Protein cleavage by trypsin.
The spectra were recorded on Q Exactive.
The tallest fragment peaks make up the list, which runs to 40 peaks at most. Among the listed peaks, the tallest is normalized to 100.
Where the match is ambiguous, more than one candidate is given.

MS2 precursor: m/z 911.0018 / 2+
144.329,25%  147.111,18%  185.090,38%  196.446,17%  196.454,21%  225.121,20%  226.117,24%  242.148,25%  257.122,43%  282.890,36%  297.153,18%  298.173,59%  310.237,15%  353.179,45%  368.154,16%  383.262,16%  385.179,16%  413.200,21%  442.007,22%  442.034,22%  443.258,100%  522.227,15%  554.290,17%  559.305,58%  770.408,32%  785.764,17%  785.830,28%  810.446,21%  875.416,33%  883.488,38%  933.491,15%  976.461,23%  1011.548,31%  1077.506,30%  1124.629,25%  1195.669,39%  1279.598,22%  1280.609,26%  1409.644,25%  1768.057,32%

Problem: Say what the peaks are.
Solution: {"147.111": "y1 +K", "443.258": "y4 +PQA", "770.408": "y7 +AQQ", "883.488": "y8 +L", "1011.548": "y9 +Q", "1124.629": "y10 +L", "1195.669": "y11 +A", "242.148": "b2 +LQ", "810.446": "b7", "554.290": "y5-NH3", "225.121": "b2-NH3", "353.179": "b3-NH3", "297.153": "internal PQA", "385.179": "internal QQQ"}

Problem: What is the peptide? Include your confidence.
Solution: LQQQQALQLAQQPQAK
How sure: near certain
Other contenders: none in contention

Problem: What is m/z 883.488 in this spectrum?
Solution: The ion at m/z 883.488 is y8, corresponding to the last 8 residues (LAQQPQAK), charge 1+.

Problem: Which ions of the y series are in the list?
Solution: y1, y4, y7, y8, y9, y10 and y11.

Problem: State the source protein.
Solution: GRB10 interacting GYF protein 2 (GIGYF2, A0A671Z0I3), residues 1035 to 1050.